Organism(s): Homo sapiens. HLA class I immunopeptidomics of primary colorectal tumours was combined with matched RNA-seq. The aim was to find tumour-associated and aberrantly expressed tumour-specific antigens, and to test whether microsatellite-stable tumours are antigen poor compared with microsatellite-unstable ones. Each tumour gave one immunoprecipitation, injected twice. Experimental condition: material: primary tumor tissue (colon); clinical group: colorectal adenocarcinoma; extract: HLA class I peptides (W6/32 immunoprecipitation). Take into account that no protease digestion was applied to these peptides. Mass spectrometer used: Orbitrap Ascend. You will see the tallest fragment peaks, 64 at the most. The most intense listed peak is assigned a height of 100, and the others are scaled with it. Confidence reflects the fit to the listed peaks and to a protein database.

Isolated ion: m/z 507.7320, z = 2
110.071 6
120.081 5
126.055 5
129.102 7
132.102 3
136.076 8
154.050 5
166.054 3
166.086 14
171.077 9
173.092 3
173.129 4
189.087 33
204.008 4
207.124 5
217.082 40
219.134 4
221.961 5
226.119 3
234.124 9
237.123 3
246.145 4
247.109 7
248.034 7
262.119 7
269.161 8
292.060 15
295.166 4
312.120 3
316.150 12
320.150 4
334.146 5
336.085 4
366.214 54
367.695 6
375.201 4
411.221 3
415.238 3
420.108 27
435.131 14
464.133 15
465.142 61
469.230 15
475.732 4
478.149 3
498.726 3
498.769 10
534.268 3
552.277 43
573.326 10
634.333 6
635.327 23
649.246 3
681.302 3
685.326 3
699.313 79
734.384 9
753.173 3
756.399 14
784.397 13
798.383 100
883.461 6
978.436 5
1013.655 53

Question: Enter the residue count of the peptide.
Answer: It has 9 residues.

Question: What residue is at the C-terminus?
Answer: L/I, that is, leucine or isoleucine.

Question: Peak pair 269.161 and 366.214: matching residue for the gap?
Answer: Taking the difference yields 97.053, in agreement with proline (P), residue mass 97.053.

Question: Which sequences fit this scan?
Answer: SEVM(+15.99)GEPHL, 99%

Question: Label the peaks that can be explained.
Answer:
110.071 imm H
132.102 y1
189.087 a2
217.082 b2
247.109 internal VM(+15.99)
269.161 y2
316.150 b3
366.214 y3
475.732 parent-64^2
498.726 parent-18^2
534.268 y5-18
552.277 y5
649.246 b6
681.302 y6-18
699.313 y6
734.384 y7-64
798.383 y7

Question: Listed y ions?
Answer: y1, y2, y3, y5, y6 and y7.